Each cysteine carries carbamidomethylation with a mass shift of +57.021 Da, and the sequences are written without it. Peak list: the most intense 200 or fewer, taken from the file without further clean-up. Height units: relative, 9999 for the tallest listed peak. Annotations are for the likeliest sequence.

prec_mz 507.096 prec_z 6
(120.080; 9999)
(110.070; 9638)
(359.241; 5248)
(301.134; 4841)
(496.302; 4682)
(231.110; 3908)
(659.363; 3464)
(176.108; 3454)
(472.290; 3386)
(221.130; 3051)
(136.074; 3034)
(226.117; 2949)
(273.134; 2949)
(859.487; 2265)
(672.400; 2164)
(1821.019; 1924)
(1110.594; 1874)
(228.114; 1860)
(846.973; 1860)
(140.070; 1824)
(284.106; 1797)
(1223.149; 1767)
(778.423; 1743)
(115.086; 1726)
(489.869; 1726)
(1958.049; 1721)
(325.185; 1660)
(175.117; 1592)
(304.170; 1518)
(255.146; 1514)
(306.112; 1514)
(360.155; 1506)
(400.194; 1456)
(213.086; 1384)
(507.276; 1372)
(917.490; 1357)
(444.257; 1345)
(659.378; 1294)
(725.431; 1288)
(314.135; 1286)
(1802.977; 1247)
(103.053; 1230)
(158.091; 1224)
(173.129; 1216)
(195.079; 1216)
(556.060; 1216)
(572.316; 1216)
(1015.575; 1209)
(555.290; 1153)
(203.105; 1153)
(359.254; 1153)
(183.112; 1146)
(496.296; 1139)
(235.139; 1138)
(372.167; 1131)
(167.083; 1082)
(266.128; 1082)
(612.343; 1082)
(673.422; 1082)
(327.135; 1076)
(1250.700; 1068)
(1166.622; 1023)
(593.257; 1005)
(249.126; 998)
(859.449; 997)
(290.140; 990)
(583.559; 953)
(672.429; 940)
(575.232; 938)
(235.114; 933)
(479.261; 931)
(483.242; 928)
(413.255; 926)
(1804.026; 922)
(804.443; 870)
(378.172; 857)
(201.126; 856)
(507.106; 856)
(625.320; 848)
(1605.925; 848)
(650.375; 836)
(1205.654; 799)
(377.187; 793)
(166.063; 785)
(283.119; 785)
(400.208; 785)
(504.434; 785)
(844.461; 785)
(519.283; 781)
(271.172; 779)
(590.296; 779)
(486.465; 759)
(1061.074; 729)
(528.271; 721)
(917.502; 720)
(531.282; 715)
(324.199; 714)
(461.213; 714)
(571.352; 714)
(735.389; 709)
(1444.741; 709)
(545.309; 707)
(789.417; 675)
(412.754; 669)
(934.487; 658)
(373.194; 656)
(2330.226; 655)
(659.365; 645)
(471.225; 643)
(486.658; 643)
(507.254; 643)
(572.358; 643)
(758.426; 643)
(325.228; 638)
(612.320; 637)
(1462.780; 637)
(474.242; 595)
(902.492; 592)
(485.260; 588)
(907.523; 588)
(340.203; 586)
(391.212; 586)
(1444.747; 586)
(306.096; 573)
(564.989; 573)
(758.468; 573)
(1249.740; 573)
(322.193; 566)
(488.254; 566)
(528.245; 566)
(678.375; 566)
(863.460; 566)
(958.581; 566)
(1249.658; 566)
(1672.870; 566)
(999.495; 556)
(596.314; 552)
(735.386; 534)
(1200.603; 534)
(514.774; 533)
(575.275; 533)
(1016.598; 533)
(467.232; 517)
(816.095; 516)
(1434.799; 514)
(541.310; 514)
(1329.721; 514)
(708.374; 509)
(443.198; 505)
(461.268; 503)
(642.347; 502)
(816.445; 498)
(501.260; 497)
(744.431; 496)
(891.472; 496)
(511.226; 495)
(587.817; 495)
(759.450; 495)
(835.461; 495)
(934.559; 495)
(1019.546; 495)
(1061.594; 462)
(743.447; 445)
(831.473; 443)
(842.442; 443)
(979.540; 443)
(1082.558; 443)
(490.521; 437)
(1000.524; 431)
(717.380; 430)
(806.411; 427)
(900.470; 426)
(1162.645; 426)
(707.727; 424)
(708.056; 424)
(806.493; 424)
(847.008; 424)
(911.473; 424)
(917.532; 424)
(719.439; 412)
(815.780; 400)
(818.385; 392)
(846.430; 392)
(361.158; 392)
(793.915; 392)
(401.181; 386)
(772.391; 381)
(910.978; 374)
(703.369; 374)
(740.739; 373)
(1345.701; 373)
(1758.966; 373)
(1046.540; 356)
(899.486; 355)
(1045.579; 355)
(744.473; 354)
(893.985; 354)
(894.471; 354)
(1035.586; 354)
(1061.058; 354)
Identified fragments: y1 = 175.117, y3 = 359.241, y4 = 496.302, y5 = 659.363, y6 = 758.426, y7 = 859.487, y9 = 1015.575, y14 = 1605.925, y15^2 = 846.973, y15^3 = 564.989, y16 = 1821.019, y17 = 1958.049, y17^2 = 979.540, y18^2 = 1061.074, y19^2 = 1110.594, y19^3 = 740.739, y21^2 = 1223.149, y21^3 = 815.780, b2 = 249.126, b3 = 378.172, b5 = 593.257, b7 = 818.385, y1-NH3 = 158.091, y2-NH3 = 271.172, y5-NH3 = 642.347, y7-NH3 = 842.442, y16-H2O = 1802.977, y16-NH3^2 = 902.492, y20-H2O = 2330.226, b2-H2O = 231.110, b3-H2O = 360.155, b4-H2O = 461.213, a2 = 221.130, internal-SL-CO = 173.129, internal-SL-H2O = 183.112, internal-SL = 201.126, internal-HQ = 266.128, internal-YHA = 372.167, internal-PHGV = 391.212, internal-SSLR = 444.257, internal-PQVY = 488.254, H immonium = 110.070, F immonium = 120.080, Y immonium = 136.074, b3-H2O+i = 361.158
Peptide: FTETNPQVYHQSSLRPHGVTVYHALR 0.99
PTMs: none
Elemental formula: C136H205N41O39
Share of listed intensity explained: 38%
Cleavages seen: 16 of 25
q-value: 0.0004
Precursor neutral mass: 3036.532 Da
Stretches of unproven order: F1-T2, T4-N5, P6-Q7, S13-H17, G18-V19, A24-L25

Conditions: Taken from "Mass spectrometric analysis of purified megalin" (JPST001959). The origin of the sample is Rattus rattus. Recorded for this sample: extract: purified megalin with co-purified proteins. Protein cleavage by trypsin. The instrument was TripleTOF 5600.